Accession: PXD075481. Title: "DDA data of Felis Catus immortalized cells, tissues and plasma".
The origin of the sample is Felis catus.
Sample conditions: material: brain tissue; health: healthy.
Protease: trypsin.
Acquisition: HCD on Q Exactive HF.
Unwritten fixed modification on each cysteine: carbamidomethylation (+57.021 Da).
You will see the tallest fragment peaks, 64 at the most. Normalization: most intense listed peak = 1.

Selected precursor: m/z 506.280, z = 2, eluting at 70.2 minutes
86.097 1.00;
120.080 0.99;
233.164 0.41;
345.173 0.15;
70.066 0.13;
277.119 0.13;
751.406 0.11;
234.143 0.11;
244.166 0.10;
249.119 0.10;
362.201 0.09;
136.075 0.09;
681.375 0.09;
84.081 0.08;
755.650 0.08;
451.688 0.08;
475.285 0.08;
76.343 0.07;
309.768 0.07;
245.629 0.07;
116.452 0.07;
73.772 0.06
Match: LFFEIQSK [95%]
Mods: none
Chemical formula: C49H74N10O13
Monoisotopic mass: 1010.5437 Da
Share of listed intensity explained: 75%
Cleavages seen: 4 of 7
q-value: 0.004
Source protein: Optineurin (OPTN, A0ABI7XJT6)
Observed mass: 1010.545 Da
Residues whose order the peaks leave open: L1-F2, F3-E4, S7-K8
Peak annotations: {"immonium K-NH3": 84.081, "immonium L/I": 86.097, "immonium F": 120.080, "a2": 233.164, "y2": 234.143, "internal-FE": 277.119, "y3-NH3": 345.173, "y3": 362.201, "y4": 475.285, "y6": 751.406}